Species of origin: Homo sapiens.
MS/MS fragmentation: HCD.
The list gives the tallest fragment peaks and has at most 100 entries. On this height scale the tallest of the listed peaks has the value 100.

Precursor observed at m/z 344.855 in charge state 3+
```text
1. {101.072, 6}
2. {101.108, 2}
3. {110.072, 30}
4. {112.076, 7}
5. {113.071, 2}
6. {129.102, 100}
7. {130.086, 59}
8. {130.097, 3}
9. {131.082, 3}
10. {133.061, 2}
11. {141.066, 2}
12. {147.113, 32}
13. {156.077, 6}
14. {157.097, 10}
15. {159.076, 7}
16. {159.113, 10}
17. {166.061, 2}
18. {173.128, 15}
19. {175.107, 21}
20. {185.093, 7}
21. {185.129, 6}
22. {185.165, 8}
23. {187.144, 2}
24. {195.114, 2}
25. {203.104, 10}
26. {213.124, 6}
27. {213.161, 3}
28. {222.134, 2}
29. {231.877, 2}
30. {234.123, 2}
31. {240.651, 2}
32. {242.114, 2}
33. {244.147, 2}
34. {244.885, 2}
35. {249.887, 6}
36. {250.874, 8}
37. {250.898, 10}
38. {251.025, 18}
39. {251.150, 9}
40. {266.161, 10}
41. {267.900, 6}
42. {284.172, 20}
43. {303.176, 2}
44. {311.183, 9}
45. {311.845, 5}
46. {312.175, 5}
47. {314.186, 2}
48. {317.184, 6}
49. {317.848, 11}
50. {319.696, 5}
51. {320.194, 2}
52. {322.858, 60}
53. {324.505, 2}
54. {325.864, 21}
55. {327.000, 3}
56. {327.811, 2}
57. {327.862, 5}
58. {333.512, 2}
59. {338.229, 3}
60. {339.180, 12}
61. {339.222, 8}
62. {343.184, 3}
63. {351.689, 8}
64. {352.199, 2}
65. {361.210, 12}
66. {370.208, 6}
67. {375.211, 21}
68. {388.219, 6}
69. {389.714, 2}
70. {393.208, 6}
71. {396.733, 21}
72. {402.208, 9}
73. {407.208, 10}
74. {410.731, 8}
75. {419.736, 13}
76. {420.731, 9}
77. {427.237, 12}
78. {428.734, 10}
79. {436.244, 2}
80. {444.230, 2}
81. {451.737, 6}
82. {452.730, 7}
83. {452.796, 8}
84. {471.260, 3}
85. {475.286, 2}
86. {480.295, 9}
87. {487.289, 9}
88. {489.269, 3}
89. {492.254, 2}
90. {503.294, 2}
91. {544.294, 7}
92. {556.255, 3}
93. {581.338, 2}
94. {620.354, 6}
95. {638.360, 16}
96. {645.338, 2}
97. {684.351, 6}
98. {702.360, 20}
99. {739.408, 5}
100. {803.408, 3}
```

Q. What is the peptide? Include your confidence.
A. KTTGTM[+15.9949]IHK
Posterior probability: 99%

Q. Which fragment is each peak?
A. 101.108 (a1); 110.072 (imm(H)); 129.102 (y1-H2O); 130.086 (y1-NH3); 147.113 (y1); 157.097 (b3-H2O^2); 213.124 (b2-NH3); 266.161 (y2-H2O); 284.172 (y2); 339.180 (precursor-NH3^3); 370.208 (b4-H2O); 388.219 (b4); 402.208 (y7^2); 420.731 (y8-CH4SO^2); 452.730 (y8^2); 471.260 (b5-H2O); 480.295 (y4-CH4SO); 489.269 (b5); 544.294 (y4); 581.338 (y5-CH4SO); 638.360 (y6-CH4SO); 645.338 (y5); 684.351 (y6-H2O); 702.360 (y6); 739.408 (y7-CH4SO); 803.408 (y7)